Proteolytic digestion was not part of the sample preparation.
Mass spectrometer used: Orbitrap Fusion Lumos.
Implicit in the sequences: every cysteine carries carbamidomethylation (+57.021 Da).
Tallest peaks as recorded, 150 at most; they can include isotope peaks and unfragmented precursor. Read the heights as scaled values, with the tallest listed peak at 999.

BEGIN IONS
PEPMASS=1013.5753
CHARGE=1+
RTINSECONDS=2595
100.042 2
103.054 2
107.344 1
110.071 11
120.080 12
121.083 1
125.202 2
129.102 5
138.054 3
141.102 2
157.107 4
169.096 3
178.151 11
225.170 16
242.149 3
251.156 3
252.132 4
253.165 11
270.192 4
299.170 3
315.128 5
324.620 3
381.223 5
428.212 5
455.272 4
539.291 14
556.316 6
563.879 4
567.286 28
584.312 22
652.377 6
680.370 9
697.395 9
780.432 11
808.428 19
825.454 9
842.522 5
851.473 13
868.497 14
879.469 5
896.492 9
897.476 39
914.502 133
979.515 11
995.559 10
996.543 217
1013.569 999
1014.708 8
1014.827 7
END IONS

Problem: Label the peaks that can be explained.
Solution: int LQ 242.149, b2 270.192, y3-H2O 299.170, int QGE 315.128, int LQGE 428.212, b4 455.272, a5 556.316, b5-NH3 567.286, b5 584.312, b6-NH3 680.370, b6 697.395, b7-NH3 808.428, b7 825.454, a8 868.497, b8-NH3 879.469, b8 896.492, precursor-H2O 995.559, precursor-NH3 996.543, precursor 1013.569

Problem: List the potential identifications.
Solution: RLQGELQAV
Posterior probability: 99%

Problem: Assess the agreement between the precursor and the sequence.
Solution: Compared with the calculated m/z (1013.5738), the error amounts to +1.5 ppm.

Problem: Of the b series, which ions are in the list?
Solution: b2, b4, b5, b6, b7 and b8.

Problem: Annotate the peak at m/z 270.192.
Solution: m/z 270.192, ion b2, the first 2 residues (RL), charge 1+.